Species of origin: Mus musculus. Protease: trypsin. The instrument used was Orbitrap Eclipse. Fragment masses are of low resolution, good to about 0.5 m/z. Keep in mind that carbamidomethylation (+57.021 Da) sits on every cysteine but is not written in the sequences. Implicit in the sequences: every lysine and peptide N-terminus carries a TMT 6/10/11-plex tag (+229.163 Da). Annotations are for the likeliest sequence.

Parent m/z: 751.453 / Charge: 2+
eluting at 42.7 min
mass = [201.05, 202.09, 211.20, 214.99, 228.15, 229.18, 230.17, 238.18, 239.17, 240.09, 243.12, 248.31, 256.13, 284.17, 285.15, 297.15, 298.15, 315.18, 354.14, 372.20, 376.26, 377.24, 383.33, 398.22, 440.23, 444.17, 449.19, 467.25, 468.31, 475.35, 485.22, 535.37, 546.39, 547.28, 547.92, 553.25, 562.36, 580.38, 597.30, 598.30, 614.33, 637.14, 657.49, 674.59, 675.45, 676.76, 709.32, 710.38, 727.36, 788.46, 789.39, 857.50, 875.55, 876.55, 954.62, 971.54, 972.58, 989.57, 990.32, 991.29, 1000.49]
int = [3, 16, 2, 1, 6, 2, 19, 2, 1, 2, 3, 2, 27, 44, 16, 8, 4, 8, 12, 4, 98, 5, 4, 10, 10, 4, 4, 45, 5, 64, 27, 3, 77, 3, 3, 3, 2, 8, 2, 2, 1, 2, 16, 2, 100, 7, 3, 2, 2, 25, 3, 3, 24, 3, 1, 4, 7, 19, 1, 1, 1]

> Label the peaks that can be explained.
y1: 376.26
y2: 475.35
y3: 546.39
y4: 675.45
y5: 788.46
y8^2+: 580.38
y4-18: 657.49
a1: 315.18
y1 M+1: 377.24
y3 M+1: 547.28
y5 M+1: 789.39

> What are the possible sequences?
LQQDIEAVK, strong, 95%

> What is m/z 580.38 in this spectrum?
The m/z 580.38 peak is y8^2+, meaning the last 8 residues (QQDIEAVK), charge 2+.

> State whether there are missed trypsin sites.
Zero missed sites.